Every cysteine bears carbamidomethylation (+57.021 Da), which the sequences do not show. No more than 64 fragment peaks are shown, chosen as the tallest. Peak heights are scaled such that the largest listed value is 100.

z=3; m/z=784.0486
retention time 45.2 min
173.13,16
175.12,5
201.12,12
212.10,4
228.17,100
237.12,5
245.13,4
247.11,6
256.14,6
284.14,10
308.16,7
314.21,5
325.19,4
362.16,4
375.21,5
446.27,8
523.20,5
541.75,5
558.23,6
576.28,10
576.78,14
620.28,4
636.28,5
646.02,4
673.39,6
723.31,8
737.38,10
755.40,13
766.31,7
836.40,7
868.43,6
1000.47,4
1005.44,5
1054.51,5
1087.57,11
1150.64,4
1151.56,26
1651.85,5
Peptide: TVCSFQIYTVPWMGTM[Oxidation]SVVK, 85%; or none of these, 15%
Mods: oxidation on M16; Calculated mass: 2349.1207 Da; Explained intensity: 63%; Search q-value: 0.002; Protein match: Cystatin C (CST3, A0A3Q2I5T2); Order not fixed by the main ion series: T1-V2, C3-Q6, Y8-V10, G14-S17, V18-K20
Interpreted peaks: 228.17 y2-H2O, 1151.56 y10, 173.13 y3^2+, 576.78 y10^2+ iso1, 201.12 b2, 1087.57 y10-CH4SO, 576.28 y10^2+, 737.38 y7, 723.31 b6, 836.40 b7, 868.43 y8, 673.39 y7-CH4SO, 523.20 internal-CSFQ, 1054.51 y9

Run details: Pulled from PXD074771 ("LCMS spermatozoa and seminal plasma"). In terms of species, the sample is from Equus caballus. Conditions of this sample: material: spermatozoa (semen pellet). Proteins were digested with trypsin. Acquisition details: instrument Q Exactive HF, fragmentation HCD.